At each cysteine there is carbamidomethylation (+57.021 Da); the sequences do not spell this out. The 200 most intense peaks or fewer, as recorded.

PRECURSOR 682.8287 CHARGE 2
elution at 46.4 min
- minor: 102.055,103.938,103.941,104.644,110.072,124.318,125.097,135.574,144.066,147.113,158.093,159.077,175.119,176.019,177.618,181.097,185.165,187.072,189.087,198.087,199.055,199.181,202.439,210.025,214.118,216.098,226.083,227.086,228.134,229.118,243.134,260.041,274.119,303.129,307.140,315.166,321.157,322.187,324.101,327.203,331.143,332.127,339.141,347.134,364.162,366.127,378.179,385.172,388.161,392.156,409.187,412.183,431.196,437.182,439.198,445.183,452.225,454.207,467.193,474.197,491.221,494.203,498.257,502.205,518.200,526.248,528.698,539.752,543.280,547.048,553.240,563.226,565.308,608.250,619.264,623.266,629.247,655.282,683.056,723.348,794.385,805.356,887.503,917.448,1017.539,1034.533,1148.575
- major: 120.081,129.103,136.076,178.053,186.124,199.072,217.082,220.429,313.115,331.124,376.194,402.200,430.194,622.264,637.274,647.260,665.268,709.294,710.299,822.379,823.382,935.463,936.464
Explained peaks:
y1+: 175.119
y3+: 376.194
y4+: 491.221
y5+: 622.264
y6+: 709.294
y7+: 822.379
y8+: 935.463
y9+: 1034.533
y10+: 1148.575
b2+: 217.082
b3+: 331.124
b4+: 430.194
b5+: 543.280
y1-NH3+: 158.093
y4-NH3+: 474.197
y7-NH3+: 805.356
y8-H2O+: 917.448
b2-H2O+: 199.072
b3-H2O+: 313.115
b4-H2O+: 412.183
b5-NH3+: 526.248
a2+: 189.087
a3+: 303.129
a4+: 402.200
internal-NV-CO: 186.124
internal-TN-H2O: 198.087
internal-NV: 214.118
internal-TN: 216.098
internal-TNV: 315.166
internal-NVI: 327.203
b3+ 13C: 332.127
b4+ 13C: 431.196
y5+ 13C: 623.266
y6+ 13C: 710.299
y7+ 13C: 823.382
y8+ 13C: 936.464
Ranked matches:
#1 DTNVILSMDNSR - 99%
Chemical formula: C54H93N17O22S; Calculated mass: 1363.6402 Da; Precursor error: +2.0 ppm; Explained intensity: 60%; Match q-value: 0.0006; Protein: Keratin, type II cytoskeletal 2 epidermal (KRT2, P35908); Organism: Homo sapiens; Neutral mass: 1363.643 Da; Cleavage: one end was not made by the enzyme

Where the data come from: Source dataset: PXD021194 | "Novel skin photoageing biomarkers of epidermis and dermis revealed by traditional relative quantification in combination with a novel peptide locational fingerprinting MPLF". Derived from Homo sapiens. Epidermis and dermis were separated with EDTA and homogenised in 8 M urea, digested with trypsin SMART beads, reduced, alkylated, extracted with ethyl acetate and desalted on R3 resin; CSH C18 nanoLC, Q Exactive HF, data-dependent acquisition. Recorded for this sample: material: skin epidermis. Protease for the digest: trypsin. Peptide fragmentation: HCD.